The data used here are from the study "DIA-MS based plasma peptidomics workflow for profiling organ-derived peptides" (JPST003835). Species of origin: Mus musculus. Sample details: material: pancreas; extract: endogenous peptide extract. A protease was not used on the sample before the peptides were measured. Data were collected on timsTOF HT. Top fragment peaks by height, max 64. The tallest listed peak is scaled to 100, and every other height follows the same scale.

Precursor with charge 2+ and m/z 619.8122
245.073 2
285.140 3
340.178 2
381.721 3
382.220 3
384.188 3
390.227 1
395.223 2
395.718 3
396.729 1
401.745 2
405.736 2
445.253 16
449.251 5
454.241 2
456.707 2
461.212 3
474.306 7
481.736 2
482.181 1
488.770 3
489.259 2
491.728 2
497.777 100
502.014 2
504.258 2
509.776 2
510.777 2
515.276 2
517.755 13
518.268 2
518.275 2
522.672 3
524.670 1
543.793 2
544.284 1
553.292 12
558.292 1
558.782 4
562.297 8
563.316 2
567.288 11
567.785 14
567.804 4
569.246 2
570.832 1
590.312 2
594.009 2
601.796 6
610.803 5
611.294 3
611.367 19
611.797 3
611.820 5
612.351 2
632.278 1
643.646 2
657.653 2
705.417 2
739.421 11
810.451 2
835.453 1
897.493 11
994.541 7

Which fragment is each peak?
474.31 (y4) | 611.37 (y5 +H) | 739.42 (y6 +Q) | 810.45 (y7 +A) | 405.74 (y7^2+) | 897.49 (y8 +S) | 449.25 (y8^2+) | 994.54 (y9 +P) | 497.78 (y9^2+) | 562.30 (y10^2+ +E) | 245.07 (b2 +DE) | 461.21 (b8^2+) | 517.76 (b9^2+ +L) | 567.29 (b10^2+ +V) | 396.73 (y7-H2O^2+) | 488.77 (y9-H2O^2+) | 489.26 (y9-NH3^2+) | 553.29 (y10-H2O^2+) | 482.18 (b5-H2O) | 558.29 (b10-H2O^2+) | 558.78 (b10-NH3^2+) | 610.80 (precursor-H2O^2+) | 611.29 (precursor-NH3^2+) | 384.19 (internal-PSAQ) | 567.79 (b10^2+ iso1) | 611.80 (precursor-NH3^2+ iso1)

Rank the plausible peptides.
DEPSAQHRLVS (confidence 99%)

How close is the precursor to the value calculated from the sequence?
The m/z should be 619.8098 in theory, so the error is +3.8 ppm.